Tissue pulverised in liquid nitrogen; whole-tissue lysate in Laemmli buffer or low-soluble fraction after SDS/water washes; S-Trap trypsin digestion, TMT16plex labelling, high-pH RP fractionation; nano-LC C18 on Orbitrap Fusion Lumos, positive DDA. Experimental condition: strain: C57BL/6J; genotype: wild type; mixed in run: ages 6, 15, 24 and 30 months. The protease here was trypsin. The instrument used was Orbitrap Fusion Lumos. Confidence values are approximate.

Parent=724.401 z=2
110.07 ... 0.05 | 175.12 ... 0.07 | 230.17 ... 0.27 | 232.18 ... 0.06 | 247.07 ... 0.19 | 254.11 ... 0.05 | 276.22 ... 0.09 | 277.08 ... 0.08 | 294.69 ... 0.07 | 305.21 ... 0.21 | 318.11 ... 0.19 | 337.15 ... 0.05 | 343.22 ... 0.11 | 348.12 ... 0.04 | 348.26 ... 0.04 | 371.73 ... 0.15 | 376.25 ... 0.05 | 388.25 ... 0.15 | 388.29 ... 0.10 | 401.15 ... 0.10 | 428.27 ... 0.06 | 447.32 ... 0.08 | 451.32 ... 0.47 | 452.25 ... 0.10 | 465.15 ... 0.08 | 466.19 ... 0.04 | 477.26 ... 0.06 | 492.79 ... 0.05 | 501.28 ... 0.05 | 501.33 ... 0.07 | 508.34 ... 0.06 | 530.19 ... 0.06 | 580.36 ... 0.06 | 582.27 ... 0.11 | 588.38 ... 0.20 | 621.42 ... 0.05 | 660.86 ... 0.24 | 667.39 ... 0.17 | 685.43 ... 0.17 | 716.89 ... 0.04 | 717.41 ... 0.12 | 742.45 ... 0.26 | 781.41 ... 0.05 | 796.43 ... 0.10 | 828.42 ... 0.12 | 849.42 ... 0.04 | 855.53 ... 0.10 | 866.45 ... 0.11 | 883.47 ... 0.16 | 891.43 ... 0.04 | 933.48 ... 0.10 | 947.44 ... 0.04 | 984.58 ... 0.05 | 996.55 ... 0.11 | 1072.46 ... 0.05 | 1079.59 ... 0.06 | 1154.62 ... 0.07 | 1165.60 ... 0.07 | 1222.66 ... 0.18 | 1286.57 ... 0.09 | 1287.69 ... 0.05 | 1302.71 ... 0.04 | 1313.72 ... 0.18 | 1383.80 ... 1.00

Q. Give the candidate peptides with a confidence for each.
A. [TMTpro]-M[Oxidation]LSESEK[TMTpro]
Certainty: 99%

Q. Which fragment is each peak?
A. y1 451.32, tag ion 305.21, y3 667.39, y5 883.47, b4-CH4SO 717.41, y5-NH3 866.45, y6 996.55, b6-CH4SO 933.48, b1 452.25, y4 796.43, b2-CH4SO 501.33, y2 580.36, b4 781.41

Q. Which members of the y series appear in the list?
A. y1, y2, y3, y4, y5 and y6.

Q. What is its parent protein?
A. Utrophin (Utrn, E9Q6R7), residues 922 to 928.

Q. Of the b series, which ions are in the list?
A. b1 and b4.